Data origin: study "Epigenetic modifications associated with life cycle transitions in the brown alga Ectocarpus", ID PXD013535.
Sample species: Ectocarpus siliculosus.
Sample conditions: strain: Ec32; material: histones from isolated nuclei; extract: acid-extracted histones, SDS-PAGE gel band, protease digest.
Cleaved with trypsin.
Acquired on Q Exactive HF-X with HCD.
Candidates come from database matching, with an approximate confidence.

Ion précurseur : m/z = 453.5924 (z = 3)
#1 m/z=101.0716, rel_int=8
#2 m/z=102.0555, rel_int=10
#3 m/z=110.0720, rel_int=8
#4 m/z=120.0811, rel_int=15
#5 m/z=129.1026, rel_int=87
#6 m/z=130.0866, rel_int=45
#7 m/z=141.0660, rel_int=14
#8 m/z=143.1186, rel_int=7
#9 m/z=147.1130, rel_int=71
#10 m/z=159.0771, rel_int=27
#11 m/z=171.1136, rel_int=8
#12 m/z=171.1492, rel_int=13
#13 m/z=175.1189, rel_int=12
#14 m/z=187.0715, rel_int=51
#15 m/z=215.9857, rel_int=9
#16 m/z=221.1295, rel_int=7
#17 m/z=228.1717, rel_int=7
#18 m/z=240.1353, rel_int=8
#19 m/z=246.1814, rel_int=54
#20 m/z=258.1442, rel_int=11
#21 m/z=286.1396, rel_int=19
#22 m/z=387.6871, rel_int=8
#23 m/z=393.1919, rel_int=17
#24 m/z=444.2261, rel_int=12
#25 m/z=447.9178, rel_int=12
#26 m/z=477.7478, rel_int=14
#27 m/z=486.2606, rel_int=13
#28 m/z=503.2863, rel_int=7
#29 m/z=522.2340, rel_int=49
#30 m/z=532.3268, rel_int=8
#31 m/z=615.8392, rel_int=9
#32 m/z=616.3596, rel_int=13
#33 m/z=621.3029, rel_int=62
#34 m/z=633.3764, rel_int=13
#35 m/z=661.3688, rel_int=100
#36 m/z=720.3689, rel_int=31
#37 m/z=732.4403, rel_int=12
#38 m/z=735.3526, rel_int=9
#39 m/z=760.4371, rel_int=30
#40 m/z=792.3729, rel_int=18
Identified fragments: 101.07 [immonium Q]; 102.06 [immonium E]; 129.10 [y1-H2O]; 130.09 [y1-NH3]; 147.11 [y1]; 240.14 [b2-H2O]; 258.14 [b2]; 447.92 [parent-NH3 3+]; 477.75 [b8-NH3 2+]; 486.26 [b8 2+]; 503.29 [y4]; 615.84 [y10 2+]; 616.36 [y5]
Proposed sequence: KERETVLDLQK, 0.99
PTMs: none
Elemental formula: C58H103N17O20
Monoisotopic mass: 1357.7565 Da
Precursor mass error: -0.9 ppm
Matched intensity: 33%
Cleavages seen: 6 of 10
Protein's organism: Ectocarpus siliculosus
Order taken from the database: R3-V6, L9-Q10
Apparently also in the isolation window: GEVVESMR [z=2] - 175.12 [y1]; 187.07 [b2]; 286.14 [b3]; 393.19 [y3]; 522.23 [y4]; 621.30 [y5]; 720.37 [y6]